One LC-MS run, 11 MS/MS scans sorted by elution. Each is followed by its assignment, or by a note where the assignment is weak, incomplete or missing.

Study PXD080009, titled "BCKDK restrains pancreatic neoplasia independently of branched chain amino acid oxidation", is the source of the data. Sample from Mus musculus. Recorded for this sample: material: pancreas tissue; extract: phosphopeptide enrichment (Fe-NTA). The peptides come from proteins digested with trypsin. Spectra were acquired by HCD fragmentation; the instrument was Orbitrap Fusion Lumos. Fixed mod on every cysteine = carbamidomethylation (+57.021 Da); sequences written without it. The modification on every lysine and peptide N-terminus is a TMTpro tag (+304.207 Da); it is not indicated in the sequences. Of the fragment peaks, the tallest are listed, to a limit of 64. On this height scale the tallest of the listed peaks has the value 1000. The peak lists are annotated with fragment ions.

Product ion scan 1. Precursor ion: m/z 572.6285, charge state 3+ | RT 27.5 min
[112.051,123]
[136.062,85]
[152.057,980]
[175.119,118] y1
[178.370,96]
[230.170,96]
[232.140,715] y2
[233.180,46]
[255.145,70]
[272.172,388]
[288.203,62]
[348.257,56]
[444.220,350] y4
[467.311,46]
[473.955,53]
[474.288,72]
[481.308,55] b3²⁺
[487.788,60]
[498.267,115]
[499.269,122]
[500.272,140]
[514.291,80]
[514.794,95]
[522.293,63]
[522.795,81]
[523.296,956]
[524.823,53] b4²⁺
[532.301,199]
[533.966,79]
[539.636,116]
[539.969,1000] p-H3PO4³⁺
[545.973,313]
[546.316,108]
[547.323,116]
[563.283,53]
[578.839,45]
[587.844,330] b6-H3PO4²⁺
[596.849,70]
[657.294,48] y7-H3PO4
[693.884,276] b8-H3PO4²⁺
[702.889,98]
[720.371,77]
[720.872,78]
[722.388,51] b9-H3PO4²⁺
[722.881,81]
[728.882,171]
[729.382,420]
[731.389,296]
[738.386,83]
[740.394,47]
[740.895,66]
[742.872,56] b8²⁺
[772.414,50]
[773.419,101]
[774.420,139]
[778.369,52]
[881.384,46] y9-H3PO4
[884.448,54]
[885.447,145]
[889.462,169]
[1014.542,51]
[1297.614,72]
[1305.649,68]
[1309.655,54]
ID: KSHSGS(+79.97)PDGR, probability 99%
Bond coverage: 5 of 9
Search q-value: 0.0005
Protein: RNA-binding motif protein, X-linked 2 (Rbmx2, Q8R0F5)
Precursor neutral mass: 1714.864 Da

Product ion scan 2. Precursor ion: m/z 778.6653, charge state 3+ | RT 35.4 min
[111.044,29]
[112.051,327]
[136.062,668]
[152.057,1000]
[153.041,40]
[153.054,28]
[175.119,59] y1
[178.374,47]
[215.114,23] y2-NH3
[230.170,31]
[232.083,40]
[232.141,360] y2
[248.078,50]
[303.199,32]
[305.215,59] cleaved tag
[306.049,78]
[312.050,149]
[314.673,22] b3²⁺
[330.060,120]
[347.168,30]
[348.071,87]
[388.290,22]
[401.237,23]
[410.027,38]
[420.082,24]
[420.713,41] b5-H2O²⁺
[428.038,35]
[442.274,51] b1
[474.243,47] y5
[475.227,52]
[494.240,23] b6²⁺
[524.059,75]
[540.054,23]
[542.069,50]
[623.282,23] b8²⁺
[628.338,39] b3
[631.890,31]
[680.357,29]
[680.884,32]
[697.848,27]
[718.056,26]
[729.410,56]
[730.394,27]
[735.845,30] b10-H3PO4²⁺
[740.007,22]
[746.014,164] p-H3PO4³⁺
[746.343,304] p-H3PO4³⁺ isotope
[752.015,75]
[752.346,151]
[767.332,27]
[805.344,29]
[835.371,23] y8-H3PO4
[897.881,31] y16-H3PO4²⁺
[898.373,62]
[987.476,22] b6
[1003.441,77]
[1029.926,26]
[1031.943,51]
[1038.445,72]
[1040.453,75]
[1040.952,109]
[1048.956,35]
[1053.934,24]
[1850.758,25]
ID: HGEETEEERS(+79.97)YEGANGR, probability 90%
Bond coverage: 7 of 16
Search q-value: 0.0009
Protein: Secretogranin-1 (Chgb, P16014)
Precursor neutral mass: 2332.974 Da

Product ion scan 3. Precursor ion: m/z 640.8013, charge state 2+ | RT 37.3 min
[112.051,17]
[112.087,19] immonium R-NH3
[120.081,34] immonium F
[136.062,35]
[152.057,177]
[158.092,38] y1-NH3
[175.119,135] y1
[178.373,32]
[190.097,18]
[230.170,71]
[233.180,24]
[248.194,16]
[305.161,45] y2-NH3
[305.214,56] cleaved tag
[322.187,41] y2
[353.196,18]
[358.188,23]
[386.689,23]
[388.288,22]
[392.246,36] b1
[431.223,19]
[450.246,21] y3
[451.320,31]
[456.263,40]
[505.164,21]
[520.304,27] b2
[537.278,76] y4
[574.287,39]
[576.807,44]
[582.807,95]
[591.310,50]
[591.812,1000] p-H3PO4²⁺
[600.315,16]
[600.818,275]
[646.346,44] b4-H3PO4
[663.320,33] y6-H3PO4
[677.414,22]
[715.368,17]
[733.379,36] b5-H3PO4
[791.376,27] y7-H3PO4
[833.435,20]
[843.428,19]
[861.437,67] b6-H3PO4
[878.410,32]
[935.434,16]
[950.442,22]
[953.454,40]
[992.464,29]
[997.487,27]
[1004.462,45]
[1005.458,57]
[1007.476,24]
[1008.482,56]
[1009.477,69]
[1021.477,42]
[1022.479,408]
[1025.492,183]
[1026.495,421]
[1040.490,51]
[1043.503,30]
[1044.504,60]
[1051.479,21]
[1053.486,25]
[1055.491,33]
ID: SQGS(+79.97)SQFR, probability 98%
Bond coverage: 6 of 7
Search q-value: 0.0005
Protein: Serine/threonine-protein phosphatase 2A 56 kDa regulatory subunit alpha isoform (Ppp2r5a, Q6PD03)
Precursor neutral mass: 1279.588 Da

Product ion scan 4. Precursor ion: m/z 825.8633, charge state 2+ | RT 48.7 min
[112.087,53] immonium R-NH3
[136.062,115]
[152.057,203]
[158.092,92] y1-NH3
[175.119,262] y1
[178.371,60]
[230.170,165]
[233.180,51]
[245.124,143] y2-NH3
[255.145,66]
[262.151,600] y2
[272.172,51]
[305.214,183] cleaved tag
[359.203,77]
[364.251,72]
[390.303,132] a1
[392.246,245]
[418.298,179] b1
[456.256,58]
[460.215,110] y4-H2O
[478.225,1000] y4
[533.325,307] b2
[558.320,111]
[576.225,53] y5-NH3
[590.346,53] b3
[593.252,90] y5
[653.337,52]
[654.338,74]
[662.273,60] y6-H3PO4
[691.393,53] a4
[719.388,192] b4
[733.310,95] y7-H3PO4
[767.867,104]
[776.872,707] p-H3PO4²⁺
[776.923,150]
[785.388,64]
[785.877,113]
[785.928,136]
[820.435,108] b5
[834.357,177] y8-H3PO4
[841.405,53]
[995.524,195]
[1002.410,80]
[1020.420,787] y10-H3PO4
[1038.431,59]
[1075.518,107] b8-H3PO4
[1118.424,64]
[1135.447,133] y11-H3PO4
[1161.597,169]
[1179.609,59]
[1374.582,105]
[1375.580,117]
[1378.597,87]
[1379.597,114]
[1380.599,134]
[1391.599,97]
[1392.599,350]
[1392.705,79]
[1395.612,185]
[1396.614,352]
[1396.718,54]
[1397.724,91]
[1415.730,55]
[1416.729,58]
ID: LDGETAS(+79.97)DSESR, probability 99%
Bond coverage: 9 of 11
Protein: Phosphatidate cytidylyltransferase 2 (Cds2, Q99L43)
Precursor neutral mass: 1649.712 Da

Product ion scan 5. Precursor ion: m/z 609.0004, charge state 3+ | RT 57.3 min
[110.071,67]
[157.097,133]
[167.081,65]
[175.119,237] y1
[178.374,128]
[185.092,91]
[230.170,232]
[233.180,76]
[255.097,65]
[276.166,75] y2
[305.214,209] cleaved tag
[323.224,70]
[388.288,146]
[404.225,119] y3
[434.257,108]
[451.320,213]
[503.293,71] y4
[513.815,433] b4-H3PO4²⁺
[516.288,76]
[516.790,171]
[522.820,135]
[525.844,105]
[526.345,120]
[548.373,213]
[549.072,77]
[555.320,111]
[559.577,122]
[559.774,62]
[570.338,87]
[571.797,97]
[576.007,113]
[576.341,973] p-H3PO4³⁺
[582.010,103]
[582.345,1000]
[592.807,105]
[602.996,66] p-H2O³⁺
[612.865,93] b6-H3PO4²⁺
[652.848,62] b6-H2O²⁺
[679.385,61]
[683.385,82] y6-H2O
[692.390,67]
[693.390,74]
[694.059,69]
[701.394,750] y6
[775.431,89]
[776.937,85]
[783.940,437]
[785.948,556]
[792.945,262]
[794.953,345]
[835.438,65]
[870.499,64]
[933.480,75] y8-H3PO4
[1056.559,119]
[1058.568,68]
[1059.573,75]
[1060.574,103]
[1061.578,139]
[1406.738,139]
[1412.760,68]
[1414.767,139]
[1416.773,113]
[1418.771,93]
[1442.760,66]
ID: GKYS(+79.97)PTVQTR, probability 98%
Bond coverage: 5 of 9
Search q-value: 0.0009
Protein: Periplakin (Ppl, Q9R269)
Precursor neutral mass: 1823.979 Da

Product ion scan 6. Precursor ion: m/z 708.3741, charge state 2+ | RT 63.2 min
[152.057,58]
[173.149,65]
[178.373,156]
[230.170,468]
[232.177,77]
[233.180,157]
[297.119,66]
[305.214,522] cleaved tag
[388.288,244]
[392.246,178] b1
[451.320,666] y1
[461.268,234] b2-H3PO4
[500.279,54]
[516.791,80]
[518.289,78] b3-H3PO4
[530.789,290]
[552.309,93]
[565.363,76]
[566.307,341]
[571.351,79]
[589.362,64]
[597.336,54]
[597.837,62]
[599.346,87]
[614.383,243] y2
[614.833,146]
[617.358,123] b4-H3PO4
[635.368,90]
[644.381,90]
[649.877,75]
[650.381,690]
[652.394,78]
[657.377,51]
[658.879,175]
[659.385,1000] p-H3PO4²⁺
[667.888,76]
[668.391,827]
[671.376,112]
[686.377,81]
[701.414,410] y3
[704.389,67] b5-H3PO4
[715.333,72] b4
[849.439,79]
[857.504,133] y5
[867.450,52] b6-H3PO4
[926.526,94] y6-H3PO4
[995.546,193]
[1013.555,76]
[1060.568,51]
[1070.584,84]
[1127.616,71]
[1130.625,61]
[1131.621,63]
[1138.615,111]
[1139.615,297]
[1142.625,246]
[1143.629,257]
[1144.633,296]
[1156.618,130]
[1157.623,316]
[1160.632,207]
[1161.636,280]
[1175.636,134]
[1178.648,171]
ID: SS(+79.97)GVSYK, probability 99%
Bond coverage: 5 of 6
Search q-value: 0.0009
Protein: Cation-independent mannose-6-phosphate receptor (Igf2r, Q07113)
Precursor neutral mass: 1414.734 Da

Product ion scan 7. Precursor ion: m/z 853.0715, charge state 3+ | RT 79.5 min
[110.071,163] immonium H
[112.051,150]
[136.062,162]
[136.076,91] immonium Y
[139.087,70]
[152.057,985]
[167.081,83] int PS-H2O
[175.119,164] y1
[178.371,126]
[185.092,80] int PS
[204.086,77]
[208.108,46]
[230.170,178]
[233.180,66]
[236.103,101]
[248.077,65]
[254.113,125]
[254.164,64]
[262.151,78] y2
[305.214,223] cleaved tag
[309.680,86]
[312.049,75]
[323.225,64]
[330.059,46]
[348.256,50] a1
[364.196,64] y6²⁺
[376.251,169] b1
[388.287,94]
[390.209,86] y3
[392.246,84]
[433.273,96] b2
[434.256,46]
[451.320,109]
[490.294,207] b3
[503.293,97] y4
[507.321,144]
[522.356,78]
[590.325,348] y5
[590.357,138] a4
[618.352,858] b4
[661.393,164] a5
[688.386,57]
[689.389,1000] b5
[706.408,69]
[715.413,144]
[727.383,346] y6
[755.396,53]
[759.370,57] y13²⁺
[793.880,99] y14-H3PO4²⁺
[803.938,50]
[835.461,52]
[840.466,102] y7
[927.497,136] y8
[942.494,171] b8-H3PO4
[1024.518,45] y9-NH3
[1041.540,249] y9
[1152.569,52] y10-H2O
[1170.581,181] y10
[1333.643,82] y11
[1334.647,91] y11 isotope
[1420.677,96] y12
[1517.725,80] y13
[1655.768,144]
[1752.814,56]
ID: AGGQAPSS(+79.97)PSYENSLHSLQSR, probability 95%
Bond coverage: 18 of 20
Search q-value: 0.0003
Precursor neutral mass: 2556.193 Da

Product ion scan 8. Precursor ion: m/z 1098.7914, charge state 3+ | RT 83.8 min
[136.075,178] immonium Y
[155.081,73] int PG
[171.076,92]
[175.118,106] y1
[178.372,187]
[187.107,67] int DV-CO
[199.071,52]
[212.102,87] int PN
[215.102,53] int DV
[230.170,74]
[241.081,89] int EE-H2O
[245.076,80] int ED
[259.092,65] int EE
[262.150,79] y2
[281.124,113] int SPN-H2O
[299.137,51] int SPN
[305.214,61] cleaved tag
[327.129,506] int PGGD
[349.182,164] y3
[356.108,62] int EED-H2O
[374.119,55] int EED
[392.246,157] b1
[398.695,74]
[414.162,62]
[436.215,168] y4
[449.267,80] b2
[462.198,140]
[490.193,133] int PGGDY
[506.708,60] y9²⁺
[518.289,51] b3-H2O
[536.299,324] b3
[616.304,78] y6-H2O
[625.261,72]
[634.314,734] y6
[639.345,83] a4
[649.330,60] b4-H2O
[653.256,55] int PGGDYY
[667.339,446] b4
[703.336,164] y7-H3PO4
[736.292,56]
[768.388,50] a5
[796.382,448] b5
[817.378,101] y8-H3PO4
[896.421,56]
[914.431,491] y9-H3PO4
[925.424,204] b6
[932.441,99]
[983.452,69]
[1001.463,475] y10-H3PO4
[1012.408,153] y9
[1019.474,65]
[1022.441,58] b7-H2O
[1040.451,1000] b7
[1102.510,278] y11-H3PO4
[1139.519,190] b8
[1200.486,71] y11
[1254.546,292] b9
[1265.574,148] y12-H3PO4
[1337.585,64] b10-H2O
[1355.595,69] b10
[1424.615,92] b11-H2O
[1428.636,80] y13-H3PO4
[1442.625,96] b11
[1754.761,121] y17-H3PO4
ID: SGSMEEDVDTSPGGDYYTSPNS(+79.97)PTSSSR, probability 99%
Bond coverage: 18 of 27
Protein: Nuclear factor 1 C-type (Nfic, P70255)
Precursor neutral mass: 3293.352 Da

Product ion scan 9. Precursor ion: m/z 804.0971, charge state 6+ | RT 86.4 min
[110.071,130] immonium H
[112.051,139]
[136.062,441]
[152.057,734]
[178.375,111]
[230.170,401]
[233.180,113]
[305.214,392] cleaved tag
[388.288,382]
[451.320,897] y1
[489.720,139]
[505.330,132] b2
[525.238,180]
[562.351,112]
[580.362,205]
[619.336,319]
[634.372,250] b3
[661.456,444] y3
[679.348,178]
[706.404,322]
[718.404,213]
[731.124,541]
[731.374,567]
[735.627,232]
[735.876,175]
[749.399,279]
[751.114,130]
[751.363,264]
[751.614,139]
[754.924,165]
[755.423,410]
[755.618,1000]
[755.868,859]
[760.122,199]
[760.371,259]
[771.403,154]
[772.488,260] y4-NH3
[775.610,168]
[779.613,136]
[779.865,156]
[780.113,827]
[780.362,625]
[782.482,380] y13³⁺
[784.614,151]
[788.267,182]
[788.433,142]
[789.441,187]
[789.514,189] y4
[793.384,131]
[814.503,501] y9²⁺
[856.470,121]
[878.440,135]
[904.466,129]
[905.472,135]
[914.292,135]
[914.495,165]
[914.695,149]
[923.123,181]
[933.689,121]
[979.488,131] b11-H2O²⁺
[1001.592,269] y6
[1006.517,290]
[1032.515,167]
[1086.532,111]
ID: SLENET(+79.97)LNKEEDCHSPTSKPPKPDQPLK, probability 60%; alternatively SLENETLNKEEDCHS(+79.97)PTSKPPKPDQPLK, probability 25%; alternatively none of these, probability 15%
Protein: Eukaryotic translation initiation factor 4B (Eif4b, Q8BGD9)
Precursor neutral mass: 4818.539 Da

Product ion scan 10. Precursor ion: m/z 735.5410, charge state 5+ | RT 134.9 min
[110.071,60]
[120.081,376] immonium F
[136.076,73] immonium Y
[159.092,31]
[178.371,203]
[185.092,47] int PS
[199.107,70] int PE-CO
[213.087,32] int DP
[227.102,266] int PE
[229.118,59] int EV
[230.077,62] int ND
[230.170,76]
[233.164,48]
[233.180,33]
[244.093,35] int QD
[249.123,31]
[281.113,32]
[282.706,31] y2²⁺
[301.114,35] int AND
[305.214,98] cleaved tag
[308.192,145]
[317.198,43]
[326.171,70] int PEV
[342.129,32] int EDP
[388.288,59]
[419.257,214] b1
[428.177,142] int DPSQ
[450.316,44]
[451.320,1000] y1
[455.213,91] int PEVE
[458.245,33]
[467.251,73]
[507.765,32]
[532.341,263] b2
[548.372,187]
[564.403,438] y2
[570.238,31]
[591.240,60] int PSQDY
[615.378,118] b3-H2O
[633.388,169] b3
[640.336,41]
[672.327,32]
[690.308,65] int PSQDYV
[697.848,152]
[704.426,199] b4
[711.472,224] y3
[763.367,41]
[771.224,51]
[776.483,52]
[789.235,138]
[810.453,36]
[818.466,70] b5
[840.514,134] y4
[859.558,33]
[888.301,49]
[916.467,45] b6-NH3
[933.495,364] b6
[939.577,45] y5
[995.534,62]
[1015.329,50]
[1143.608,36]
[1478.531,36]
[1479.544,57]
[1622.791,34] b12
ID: NLTANDPSQDYVAS(+79.97)DCEEDPEVEFLK, probability 65%; alternatively NLTANDPS(+79.97)QDYVASDCEEDPEVEFLK, probability 20%; alternatively none of these, probability 15%
Protein: Corepressor interacting with RBPJ 1 (Cir1, Q9DA19)
Precursor neutral mass: 3672.669 Da

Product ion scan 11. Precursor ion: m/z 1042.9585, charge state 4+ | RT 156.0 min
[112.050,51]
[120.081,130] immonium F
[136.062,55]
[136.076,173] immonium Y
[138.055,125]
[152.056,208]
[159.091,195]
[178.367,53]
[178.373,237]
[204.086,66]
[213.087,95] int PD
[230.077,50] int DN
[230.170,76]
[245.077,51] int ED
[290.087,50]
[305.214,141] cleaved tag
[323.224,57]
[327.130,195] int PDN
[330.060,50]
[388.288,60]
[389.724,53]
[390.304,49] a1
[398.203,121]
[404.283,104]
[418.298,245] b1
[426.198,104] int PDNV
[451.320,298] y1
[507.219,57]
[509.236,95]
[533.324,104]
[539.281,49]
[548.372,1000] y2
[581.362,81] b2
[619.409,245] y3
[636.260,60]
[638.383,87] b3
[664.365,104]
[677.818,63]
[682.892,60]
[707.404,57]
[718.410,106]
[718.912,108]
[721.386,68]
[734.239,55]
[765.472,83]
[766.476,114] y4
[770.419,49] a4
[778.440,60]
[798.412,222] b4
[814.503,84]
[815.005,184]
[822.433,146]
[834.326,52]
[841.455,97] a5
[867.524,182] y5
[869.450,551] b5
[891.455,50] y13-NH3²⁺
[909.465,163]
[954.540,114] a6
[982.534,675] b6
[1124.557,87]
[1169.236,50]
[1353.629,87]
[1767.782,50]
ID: IYGCALPPGGS(+79.97)EES(+79.97)EDEDDDYLPDNVTFAPK, probability 65%; alternatively IYGCALPPGGS(+79.97)EESEDEDDDY(+79.97)LPDNVTFAPK, probability 10%; alternatively IYGCALPPGGSEES(+79.97)EDEDDDY(+79.97)LPDNVTFAPK, probability 10%
Protein: G patch domain-containing protein 1 (Gpatch1, Q9DBM1)
Precursor neutral mass: 4167.805 Da